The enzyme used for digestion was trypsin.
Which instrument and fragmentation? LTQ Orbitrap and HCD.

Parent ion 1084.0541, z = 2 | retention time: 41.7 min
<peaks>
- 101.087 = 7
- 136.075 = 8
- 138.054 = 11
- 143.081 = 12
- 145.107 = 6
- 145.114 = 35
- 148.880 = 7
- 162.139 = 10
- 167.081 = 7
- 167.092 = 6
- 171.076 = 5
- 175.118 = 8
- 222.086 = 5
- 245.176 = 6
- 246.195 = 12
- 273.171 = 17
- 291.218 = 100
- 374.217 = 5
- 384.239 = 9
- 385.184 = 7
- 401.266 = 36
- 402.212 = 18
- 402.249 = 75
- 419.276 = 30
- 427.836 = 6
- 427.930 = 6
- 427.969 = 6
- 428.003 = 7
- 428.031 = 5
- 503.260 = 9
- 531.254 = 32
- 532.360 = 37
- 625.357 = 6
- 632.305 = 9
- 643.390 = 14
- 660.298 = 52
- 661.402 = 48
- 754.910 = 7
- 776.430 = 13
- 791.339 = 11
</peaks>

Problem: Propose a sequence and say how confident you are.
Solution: (itraq4)-QEEEMQAK(itraq4)EDELQK(itraq4)
Match probability: 99%

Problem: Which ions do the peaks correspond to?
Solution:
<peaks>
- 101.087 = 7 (?)
- 136.075 = 8 (?)
- 138.054 = 11 (?)
- 143.081 = 12 (?)
- 145.107 = 6 (?)
- 145.114 = 35 (?)
- 148.880 = 7 (?)
- 162.139 = 10 (?)
- 167.081 = 7 (?)
- 167.092 = 6 (?)
- 171.076 = 5 (?)
- 175.118 = 8 (?)
- 222.086 = 5 (?)
- 245.176 = 6 (a1)
- 246.195 = 12 (?)
- 273.171 = 17 (b1)
- 291.218 = 100 (y1)
- 374.217 = 5 (a2)
- 384.239 = 9 (?)
- 385.184 = 7 (b2-NH3)
- 401.266 = 36 (y2-H2O)
- 402.212 = 18 (b2)
- 402.249 = 75 (y2-NH3)
- 419.276 = 30 (y2)
- 427.836 = 6 (?)
- 427.930 = 6 (?)
- 427.969 = 6 (?)
- 428.003 = 7 (?)
- 428.031 = 5 (?)
- 503.260 = 9 (a3)
- 531.254 = 32 (b3)
- 532.360 = 37 (y3)
- 625.357 = 6 (?)
- 632.305 = 9 (a4)
- 643.390 = 14 (y4-H2O)
- 660.298 = 52 (b4)
- 661.402 = 48 (y4)
- 754.910 = 7 (?)
- 776.430 = 13 (y5)
- 791.339 = 11 (b5)
</peaks>

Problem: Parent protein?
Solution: Myosin-11 (MYH11, P35749), residues 850 to 863.